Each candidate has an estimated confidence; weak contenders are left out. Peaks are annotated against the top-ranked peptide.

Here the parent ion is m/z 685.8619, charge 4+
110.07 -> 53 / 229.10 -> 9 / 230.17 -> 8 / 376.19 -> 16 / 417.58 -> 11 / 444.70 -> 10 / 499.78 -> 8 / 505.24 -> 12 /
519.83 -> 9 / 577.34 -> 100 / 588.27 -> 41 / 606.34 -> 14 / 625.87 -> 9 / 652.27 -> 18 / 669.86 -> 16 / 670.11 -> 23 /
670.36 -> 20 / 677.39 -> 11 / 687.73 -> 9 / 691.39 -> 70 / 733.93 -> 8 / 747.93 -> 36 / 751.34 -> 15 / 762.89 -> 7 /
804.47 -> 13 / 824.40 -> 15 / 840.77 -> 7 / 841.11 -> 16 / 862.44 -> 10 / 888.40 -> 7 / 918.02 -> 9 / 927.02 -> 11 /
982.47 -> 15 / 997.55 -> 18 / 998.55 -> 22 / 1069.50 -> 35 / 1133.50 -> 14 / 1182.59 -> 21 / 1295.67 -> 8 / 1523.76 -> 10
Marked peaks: 376.19 (y4), 505.24 (y5 +E), 652.27 (y6 +M(+15.99)), 751.34 (y7 +V), 888.40 (y8 +H), 444.70 (y8++), 1133.50 (y11 +SGT), 606.34 (b3 +(+304.21)-SVD), 519.83 (b4++ +K(+304.21)), 577.34 (b5++ +D), 625.87 (b6++ +P), 691.39 (b7++ +M), 747.93 (b8++ +L), 804.47 (b9++ +L), 927.02 (b12++ +SGT), 588.27 (y6-CH4SO), 824.40 (y8-CH4SO), 982.47 (y10-CH4SO), 1069.50 (y11-CH4SO), 1182.59 (y12-CH4SO), 1295.67 (y13-CH4SO), 1523.76 (y15-CH4SO), 918.02 (b12-H2O++), 669.86 (prec-CH4SO++++), 229.10 (int(PM)), 110.07 (immonium H), 670.11 (prec-CH4SO++++ iso1), 670.36 (prec-CH4SO++++ iso2)
Peptide: (+304.21)-SVDK(+304.21)DPMLLSGTHVM(+15.99)EGSGR - 0.99
Intensity explained: 82% | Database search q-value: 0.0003 | From protein: Plasma membrane calcium-transporting ATPase 2 (Atp2b2, Q9R0K7) | Protein's organism: Mus musculus | Precursor neutral mass: 2739.418 Da

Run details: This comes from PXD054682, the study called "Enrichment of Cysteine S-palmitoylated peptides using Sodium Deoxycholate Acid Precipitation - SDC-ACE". Species in the dataset: Acyrthosiphon pisum and Mus musculus. Sample conditions: material: tissue membrane protein fraction (pooled TMT mix of six tissues); tmt channels: kidney, heart, brain, liver, brown adipose tissue, white adipose tissue (2 replicates each), tissue mixture; extract: SDC-ACE enriched de-palmitoylated peptides; method: TMTpro labelling, high pH RP fractionation, Orbitrap Exploris 480, HCD; fraction: high pH fraction 05. Digestion protease: trypsin. Fragmentation technique: HCD.